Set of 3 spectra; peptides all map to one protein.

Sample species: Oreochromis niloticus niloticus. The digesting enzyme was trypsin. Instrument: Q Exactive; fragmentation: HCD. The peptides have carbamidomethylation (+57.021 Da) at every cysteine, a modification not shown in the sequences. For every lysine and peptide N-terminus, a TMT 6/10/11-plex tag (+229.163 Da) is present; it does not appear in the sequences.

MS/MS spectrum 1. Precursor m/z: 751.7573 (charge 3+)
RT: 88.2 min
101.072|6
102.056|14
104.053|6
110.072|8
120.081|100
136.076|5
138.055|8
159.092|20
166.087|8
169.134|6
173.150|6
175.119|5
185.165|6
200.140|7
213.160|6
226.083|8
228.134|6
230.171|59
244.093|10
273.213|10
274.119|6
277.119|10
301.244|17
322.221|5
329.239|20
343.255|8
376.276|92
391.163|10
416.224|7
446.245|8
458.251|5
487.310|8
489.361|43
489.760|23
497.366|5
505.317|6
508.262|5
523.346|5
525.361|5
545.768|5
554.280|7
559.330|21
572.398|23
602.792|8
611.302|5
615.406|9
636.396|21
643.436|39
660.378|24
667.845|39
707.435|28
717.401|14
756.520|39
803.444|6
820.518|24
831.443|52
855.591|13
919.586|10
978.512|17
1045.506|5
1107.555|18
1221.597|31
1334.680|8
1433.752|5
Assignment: SELTGNFENLVLAM(ox)LK (prob. 0.99)
Identified fragments: immonium E = 102.056, immonium M = 104.053, immonium F = 120.081, LV-CO internal = 185.165, NL-CO internal = 200.140, LV internal = 213.160, EN-H2O internal = 226.083, NL internal = 228.134, tag ion = 230.171, EN internal = 244.093, FE internal = 277.119, y1 = 376.276, NFE internal = 391.163, b2 = 446.245, y2 = 489.361, b3 = 559.330, y3-CH4SO = 572.398, y3 = 636.396, y4-CH4SO = 643.436, b4 = 660.378, y4 = 707.435, b5 = 717.401, y5-CH4SO = 756.520, a6 = 803.444, y5 = 820.518, b6 = 831.443, y6-CH4SO = 855.591, y6 = 919.586, b7 = 978.512, b8 = 1107.555, b9 = 1221.597, b10 = 1334.680, b11 = 1433.752

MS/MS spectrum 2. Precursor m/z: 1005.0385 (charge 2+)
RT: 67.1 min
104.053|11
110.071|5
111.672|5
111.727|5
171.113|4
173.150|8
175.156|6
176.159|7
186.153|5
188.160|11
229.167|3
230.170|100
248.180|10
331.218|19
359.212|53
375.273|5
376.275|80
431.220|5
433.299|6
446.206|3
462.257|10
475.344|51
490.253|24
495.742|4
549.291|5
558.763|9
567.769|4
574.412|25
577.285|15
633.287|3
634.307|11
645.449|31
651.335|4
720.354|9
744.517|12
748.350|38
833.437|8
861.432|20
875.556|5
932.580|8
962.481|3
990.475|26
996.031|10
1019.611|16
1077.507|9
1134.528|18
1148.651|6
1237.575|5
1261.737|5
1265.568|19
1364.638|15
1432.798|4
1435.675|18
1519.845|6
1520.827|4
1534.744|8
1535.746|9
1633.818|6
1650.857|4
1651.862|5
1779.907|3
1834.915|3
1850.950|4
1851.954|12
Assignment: EMSGNLESGMVAVVK (prob. 0.99)
Identified fragments: immonium M = 104.053, VA internal = 171.113, tag ion = 230.170, a1 = 331.218, b1 = 359.212, y1 = 376.275, a2 = 462.257, y2 = 475.344, b2 = 490.253, a3 = 549.291, y3 = 574.412, b3 = 577.285, b4 = 634.307, y4 = 645.449, a5 = 720.354, y5 = 744.517, b5 = 748.350, a6 = 833.437, b6 = 861.432, y6 = 875.556, y7 = 932.580, a7 = 962.481, b7 = 990.475, parent-H2O++ = 996.031, y8 = 1019.611, b8 = 1077.507, b9 = 1134.528, y9 = 1148.651, a10 = 1237.575, y10 = 1261.737, b10 = 1265.568, b11 = 1364.638, y12 = 1432.798, b12 = 1435.675, y13 = 1519.845, b13 = 1534.744, b13 M+1 = 1535.746, b14 = 1633.818

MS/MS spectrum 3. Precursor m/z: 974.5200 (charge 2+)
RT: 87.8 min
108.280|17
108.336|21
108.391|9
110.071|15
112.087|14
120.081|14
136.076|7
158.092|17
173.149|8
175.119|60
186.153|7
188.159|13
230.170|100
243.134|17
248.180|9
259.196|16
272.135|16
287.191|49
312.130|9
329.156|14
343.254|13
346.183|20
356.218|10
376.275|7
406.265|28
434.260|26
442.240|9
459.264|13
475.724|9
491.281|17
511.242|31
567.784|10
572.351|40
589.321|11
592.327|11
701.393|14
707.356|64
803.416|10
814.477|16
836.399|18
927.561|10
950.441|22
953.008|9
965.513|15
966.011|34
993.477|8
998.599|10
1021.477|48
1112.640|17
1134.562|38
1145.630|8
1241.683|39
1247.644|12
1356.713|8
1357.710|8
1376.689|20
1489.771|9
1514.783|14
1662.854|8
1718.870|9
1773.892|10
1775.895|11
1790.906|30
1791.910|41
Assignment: GFGTDENAIIELLGNR (prob. 0.99)
Identified fragments: immonium R-NH3 = 112.087, immonium F = 120.081, y1-NH3 = 158.092, y1 = 175.119, tag ion = 230.170, IE internal = 243.134, a1 = 259.196, y2-NH3 = 272.135, b1 = 287.191, y3-NH3 = 329.156, y3 = 346.183, IIE internal = 356.218, a2 = 406.265, b2 = 434.260, y4-NH3 = 442.240, y4 = 459.264, b3 = 491.281, y5 = 572.351, b4 = 592.327, y6 = 701.393, b5 = 707.356, y7 = 814.477, b6 = 836.399, y8 = 927.561, b7 = 950.441, parent-H2O++ = 965.513, parent-NH3++ = 966.011, a8 = 993.477, y9 = 998.599, b8 = 1021.477, y10 = 1112.640, b9 = 1134.562, y11 = 1241.683, b10 = 1247.644, y12 = 1356.713, y12 M+1 = 1357.710, b11 = 1376.689, b12 = 1489.771, y14 = 1514.783

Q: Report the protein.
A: Annexin (ANXA11, A0A669B9A7).

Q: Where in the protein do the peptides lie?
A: GFGTDENAIIELLGNR (171-186), SELTGNFENLVLAMLK (212-227), EMSGNLESGMVAVVK (369-383).

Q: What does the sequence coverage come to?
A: Residues covered: 47; residues in the protein: 461; coverage: 10%.